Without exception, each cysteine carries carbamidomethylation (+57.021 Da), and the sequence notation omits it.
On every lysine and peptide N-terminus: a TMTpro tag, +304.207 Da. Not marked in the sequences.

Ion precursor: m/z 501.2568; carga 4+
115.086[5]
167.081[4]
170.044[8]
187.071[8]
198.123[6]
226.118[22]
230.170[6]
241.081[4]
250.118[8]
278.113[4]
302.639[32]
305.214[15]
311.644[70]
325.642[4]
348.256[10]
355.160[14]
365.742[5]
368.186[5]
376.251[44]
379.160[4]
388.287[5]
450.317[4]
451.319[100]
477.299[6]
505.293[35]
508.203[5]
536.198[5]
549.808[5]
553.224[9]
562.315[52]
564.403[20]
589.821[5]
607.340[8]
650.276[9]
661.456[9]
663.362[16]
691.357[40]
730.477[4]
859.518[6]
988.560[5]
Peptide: AEGEPQEES[Phospho]PLK
Assignment confidence: 99%
Formula: C71[13C]14H139N16[15N]4O32P; Calculated monoisotopic mass: 2000.9953 Da; Explained intensity: 68%; Bond coverage: 7 of 11; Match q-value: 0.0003; From protein: Bcl-2-associated transcription factor 1 (BCLAF1, Q9NYF8); Measured neutral mass: 2000.998 Da; Order taken from the database: P5-S9
What each peak is:
  187.071 internal-EG
  198.123 internal-PQ-CO
  226.118 internal-PQ
  305.214 intact tag
  348.256 a1
  355.160 internal-EPQ
  365.742 y4-H3PO4(2+)
  376.251 b1
  451.319 y1
  477.299 a2
  505.293 b2
  562.315 b3
  564.403 y2
  607.340 y8-H3PO4(2+)
  661.456 y3
  663.362 a4
  691.357 b4
  730.477 y4-H3PO4
  859.518 y5-H3PO4
  988.560 y6-H3PO4

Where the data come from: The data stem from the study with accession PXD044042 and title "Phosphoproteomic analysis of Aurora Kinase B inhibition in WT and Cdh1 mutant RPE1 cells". The sample material stems from Homo sapiens. Experimental condition: strain: RPE1; material: cells; tmt mix: wild type and Cdh1 mutant, barasertib and untreated. Protease for the digest: trypsin. Instrument: Orbitrap Eclipse (fragmentation by HCD).